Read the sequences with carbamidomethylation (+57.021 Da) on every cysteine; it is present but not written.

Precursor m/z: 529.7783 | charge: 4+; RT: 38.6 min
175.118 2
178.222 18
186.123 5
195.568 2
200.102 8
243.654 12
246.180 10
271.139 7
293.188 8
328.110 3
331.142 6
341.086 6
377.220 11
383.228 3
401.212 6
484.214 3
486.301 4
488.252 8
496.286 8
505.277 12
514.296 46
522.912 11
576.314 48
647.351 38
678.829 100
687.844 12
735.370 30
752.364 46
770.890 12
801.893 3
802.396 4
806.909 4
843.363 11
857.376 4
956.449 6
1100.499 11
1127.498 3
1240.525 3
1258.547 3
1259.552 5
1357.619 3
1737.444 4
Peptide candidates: {"AGKGSLVEMRPDDLAAQMVK": "very high"}
Theoretical neutral mass: 2115.0816 Da; Error: +1.2 ppm; Cleavages seen: 10 of 19; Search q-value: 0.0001; From protein: Beta-ketoadipyl CoA thiolase (MSMEG_5273, A0R2Y1); Residues: 17-36; Precursor neutral mass: 2115.084 Da; Order taken from the database: A1-S5, M9-D13, V19-K20
Fragment ions: 678.829 (b13²⁺), 576.314 (y5), 752.364 (y13²⁺), 514.296 (b6), 647.351 (y6), 735.370 (b14²⁺), 687.844 (y12²⁺), 505.277 (y4), 770.890 (b15²⁺), 377.220 (y3), 246.180 (y2), 496.286 (b6-H2O), 488.252 (y4-NH3), 200.102 (int(AQ)), 271.139 (int(AAQ)), 401.212 (b5), 331.142 (int(AQM)), 186.123 (int(GK)), 802.396 (y14²⁺ M+1), 486.301 (a6), 801.893 (y14²⁺), 484.214 (int(RPDD)), 328.110 (int(PDD))

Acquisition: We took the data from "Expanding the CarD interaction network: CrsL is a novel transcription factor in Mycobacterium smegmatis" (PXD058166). Sample source (organism): Mycolicibacterium smegmatis. Experimental condition: material: cells; genotype: ApeB-FLAG; treatment: anhydrotetracycline induction; dose: 10 ng/mL anhydrotetracycline; time: stationary phase (24 h); medium: Middlebrook 7H9 with 0.2% glycerol and 0.05% Tween 80; extract: anti-FLAG immunoprecipitation eluate. Digestion was done with trypsin. For these measurements the instrument was Orbitrap Fusion Lumos and fragmentation was done by HCD.